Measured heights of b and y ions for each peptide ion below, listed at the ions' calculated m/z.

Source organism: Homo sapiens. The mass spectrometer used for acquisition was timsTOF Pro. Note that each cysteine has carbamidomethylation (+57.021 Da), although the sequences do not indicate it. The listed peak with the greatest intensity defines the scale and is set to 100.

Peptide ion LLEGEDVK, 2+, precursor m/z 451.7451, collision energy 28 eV
227.175 14 b2
246.181 7 y2
361.208 13 y3
490.251 7 y4
542.282 10 b5
547.272 75 y5
657.309 8 b6
676.315 100 y6
789.399 72 y7

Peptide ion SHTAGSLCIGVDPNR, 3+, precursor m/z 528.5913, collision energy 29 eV
225.098 40 b2
386.215 59 y3
397.183 37 b4
407.679 44 b8^2
454.204 27 b5
464.221 30 b9^2
501.242 25 y4
522.269 57 y9^2
541.237 73 b6
600.310 5 y5
654.321 18 b7
657.331 100 y6
705.328 31 b14^2
770.416 29 y7
814.351 41 b8
930.446 14 y8
1043.530 30 y9

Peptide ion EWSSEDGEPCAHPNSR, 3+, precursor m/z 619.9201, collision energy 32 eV
469.717 85 y8^2
473.247 34 y4
562.749 100 y10^2
610.306 38 y5
620.262 41 y11^2
681.343 55 y6
684.784 65 y12^2
728.299 37 y13^2
771.815 90 y14^2
841.373 44 y7
938.426 39 y8
1239.517 36 y11

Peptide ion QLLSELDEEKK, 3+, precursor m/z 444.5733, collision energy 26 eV
275.208 35 y2
355.234 53 b3
404.250 29 y3
442.266 44 b4
445.727 30 y7^2
489.243 56 y8^2
533.293 41 y4
593.304 25 b10^2
648.320 100 y5
761.404 64 y6
890.447 22 y7
977.479 29 y8